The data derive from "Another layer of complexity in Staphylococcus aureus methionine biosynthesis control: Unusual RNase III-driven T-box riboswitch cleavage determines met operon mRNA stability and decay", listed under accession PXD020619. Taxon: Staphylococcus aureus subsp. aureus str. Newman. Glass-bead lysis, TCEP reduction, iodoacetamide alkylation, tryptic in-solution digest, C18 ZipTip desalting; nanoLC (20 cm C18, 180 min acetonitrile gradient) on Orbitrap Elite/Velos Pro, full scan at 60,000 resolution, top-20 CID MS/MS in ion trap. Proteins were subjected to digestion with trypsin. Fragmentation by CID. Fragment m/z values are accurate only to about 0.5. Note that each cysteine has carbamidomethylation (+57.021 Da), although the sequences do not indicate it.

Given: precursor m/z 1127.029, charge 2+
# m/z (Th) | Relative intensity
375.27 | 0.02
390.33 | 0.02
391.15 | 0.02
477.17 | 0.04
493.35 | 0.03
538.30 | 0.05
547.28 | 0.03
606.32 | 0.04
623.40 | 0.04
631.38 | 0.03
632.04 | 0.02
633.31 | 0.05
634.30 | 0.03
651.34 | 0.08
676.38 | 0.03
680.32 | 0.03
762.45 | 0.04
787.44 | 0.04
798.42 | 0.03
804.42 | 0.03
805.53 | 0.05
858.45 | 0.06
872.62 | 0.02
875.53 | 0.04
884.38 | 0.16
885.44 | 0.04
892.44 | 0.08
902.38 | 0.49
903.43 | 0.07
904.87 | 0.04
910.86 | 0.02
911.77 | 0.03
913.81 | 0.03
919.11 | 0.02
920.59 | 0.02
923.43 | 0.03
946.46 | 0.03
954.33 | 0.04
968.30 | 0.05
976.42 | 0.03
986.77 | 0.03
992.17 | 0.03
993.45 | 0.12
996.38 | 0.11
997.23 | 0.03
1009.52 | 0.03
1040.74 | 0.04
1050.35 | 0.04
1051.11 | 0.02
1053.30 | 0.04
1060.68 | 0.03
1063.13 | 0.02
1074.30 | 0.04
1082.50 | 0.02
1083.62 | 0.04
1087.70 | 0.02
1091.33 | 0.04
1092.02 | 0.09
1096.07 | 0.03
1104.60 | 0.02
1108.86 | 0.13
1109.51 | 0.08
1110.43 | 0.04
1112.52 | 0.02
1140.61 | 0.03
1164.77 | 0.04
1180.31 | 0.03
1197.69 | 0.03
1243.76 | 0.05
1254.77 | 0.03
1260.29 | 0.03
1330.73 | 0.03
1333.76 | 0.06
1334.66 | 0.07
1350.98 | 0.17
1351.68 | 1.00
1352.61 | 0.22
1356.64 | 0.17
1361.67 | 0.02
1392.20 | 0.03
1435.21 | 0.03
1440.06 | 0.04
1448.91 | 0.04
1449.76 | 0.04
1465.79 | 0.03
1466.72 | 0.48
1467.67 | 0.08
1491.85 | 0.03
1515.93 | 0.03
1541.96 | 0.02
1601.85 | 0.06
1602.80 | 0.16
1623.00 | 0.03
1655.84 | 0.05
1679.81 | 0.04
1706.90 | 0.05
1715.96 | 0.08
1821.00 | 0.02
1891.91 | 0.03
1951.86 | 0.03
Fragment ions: y11+ (1351.68); b7+ (902.38); y12+ (1466.72); y11+ M+1 (1352.61); y13+ (1602.80); b7-H2O+ (884.38); y8+ (993.45); y16++ (996.38); y7+ (892.44); b5+ (651.34); y14+ (1715.96); y12+ M+1 (1467.67); b7+ M+1 (903.43); y11-NH3+ (1334.66); y14++ (858.45); b14+ (1706.90); y6+ (805.53); b5-H2O+ (633.31); b4+ (538.30); y12-NH3+ (1449.76); a5+ (623.40); y5+ (676.38); y8-NH3+ (976.42); y9+ (1140.61); y4+ (547.28); b16+ (1951.86); b15+ (1821.00); b11+ (1361.67)
Sequences that fit:
#1 FNFELK(+8)DPNFTSEENMFK(+8) 0.99
Calculated mass: 2252.0431 Da; Explained intensity: 57%; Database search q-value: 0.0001; Precursor neutral mass: 2252.043 Da